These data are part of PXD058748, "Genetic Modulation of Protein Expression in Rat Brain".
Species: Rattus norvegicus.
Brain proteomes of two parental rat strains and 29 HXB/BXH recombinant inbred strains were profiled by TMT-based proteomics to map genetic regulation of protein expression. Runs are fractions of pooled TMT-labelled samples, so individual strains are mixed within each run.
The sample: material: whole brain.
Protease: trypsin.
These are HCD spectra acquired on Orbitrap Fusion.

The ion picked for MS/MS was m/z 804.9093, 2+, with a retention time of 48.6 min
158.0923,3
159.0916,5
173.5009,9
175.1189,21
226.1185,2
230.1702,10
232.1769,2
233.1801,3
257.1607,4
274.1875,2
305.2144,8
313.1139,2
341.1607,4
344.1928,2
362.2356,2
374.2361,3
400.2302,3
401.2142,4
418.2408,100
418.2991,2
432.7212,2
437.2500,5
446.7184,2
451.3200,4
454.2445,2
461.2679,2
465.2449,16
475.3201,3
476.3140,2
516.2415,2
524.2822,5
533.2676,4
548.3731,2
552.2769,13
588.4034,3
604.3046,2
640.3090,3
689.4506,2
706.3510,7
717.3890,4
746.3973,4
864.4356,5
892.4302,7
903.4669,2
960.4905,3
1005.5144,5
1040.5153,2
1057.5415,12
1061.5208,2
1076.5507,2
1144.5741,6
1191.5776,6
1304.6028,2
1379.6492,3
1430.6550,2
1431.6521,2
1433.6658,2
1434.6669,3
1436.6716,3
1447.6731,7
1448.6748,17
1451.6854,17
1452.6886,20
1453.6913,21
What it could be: {"[+304.2071]-C[+57.0215]SPGWLADGSVR": "99%"}
Mods: a TMTpro tag on the N-terminus and carbamidomethylation on C1; Precursor mass error: -0.6 ppm; Bonds covered: 10 of 11; Protein match: Brevican core protein (Bcan, P55068); Position in protein: 300-311
Interpreted peaks: 175.1189: y1 +R, 274.1875: y2 +V, 418.2408: y4 +GS, 533.2676: y5 +D, 604.3046: y6 +A, 717.3890: y7 +L, 903.4669: y8 +W, 960.4905: y9 +G, 1057.5415: y10 +P, 1144.5741: y11 +S, 465.2449: b1 +[+304.2071]-C[+57.0215], 552.2769: b2 +S, 706.3510: b4 +PG, 892.4302: b5 +W, 1005.5144: b6 +L, 1076.5507: b7 +A, 1191.5776: b8 +D, 158.0923: y1-NH3, 257.1607: y2-NH3, 344.1928: y3-NH3, 400.2302: y4-H2O, 401.2142: y4-NH3, 516.2415: y5-NH3, 1040.5153: y10-NH3, 437.2500: a1, 524.2822: a2, 864.4356: a5, 341.1607: internal-PGW, 454.2445: internal-PGWL, 640.3090: internal-PGWLAD, 159.0916: W immonium, 305.2144: intact tag